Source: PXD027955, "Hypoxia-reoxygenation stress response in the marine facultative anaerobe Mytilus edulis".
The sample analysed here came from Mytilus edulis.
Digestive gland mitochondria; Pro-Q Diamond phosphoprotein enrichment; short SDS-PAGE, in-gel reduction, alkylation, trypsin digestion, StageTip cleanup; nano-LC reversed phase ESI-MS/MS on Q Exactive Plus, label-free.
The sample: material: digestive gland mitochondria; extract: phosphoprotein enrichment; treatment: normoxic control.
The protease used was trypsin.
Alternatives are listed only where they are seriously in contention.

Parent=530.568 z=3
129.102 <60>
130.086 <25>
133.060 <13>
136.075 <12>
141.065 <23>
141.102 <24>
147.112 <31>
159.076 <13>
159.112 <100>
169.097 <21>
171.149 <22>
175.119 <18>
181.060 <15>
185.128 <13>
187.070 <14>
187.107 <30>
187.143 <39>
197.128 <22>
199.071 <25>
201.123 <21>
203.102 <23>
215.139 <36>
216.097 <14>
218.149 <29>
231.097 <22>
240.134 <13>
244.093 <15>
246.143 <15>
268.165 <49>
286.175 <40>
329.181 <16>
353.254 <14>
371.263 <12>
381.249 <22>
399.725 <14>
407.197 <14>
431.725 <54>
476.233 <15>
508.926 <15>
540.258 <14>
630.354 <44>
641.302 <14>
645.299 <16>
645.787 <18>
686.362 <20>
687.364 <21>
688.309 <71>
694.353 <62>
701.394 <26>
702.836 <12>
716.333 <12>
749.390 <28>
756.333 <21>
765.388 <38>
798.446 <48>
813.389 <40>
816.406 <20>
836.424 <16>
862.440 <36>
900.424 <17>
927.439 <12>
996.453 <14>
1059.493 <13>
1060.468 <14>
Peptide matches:
1. ADLTEC(cam)SPGHEM(ox)VK (prob. 0.90)
Mods: carbamidomethylation on C6 and oxidation on M12 | Formula: C64H104N18O25S2 | Matched intensity: 20% | Cleavages seen: 7 of 13 | Protein: Uncharacterized protein (MEDL_5060, A0A8S3Q620) | Organism: Mytilus edulis | Precursor neutral mass: 1588.682 Da | Residues whose order the peaks leave open: A1-D2, T4-E5, G9-V13
Fragment ions: [(147.112, "y1 +K"), (716.333, "y6"), (813.389, "y7 +P"), (407.197, "y7^2"), (900.424, "y8 +S"), (1060.468, "y9 +C(cam)"), (645.787, "y11^2 +TE"), (187.070, "b2 +AD"), (129.102, "y1-H2O"), (130.086, "y1-NH3"), (641.302, "y5-H2O"), (749.390, "y7-CH4SO"), (836.424, "y8-CH4SO"), (996.453, "y9-CH4SO"), (159.076, "a2")]
Likely interfering peptide: SVLTEDQKPDEEAK/3 at m/z 530.26, with b2 187.107, y2 218.149, y4 476.233, y6 688.309, y7 816.406, y9 1059.493